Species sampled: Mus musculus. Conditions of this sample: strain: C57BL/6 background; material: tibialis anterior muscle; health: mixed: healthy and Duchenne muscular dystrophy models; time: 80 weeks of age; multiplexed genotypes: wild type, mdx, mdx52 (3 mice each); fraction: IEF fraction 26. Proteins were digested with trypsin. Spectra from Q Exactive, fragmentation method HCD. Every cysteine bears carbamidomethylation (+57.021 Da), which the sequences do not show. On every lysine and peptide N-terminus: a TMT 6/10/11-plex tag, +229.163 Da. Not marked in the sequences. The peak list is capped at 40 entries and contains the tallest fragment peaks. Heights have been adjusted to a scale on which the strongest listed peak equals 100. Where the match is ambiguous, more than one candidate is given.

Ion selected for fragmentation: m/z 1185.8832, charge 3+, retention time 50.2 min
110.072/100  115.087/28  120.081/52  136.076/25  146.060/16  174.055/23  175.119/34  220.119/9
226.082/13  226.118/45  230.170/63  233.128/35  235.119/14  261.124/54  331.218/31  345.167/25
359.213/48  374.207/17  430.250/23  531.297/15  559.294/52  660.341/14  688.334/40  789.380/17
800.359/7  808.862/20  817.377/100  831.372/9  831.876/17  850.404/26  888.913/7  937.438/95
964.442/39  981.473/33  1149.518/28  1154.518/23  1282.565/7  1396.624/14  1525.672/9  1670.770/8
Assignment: EAEEEFW(kyn)QNQHPQPYIFPDSPGGTSFER
Match confidence: 90%
Modified residues: oxidation to kynurenine on W7; Theoretical neutral mass: 3554.6218 Da; Matched intensity: 81%; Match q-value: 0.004; Organism: Mus musculus; Order not shown by the fragments: Q8-N9, Q10-H11, P12-F17, P18-D19, P21-S25, F26-E27
Explained peaks: 110.072 = immonium H, 817.377 = b5, 937.438 = y9, 230.170 = whole tag, 261.124 = y4-NH3++, 120.081 = immonium F, 559.294 = b3, 359.213 = b1, 226.118 = y3++, 688.334 = b4, 964.442 = b6, 175.119 = y1, 331.218 = a1, 1149.518 = y11, 850.404 = y8, 136.076 = immonium Y, 430.250 = b2, 1154.518 = b7, 374.207 = internal PYI, 831.876 = b11++ 13C, 789.380 = a5, 531.297 = a3, 660.341 = a4, 235.119 = internal HP, 1396.624 = b9, 831.372 = b11++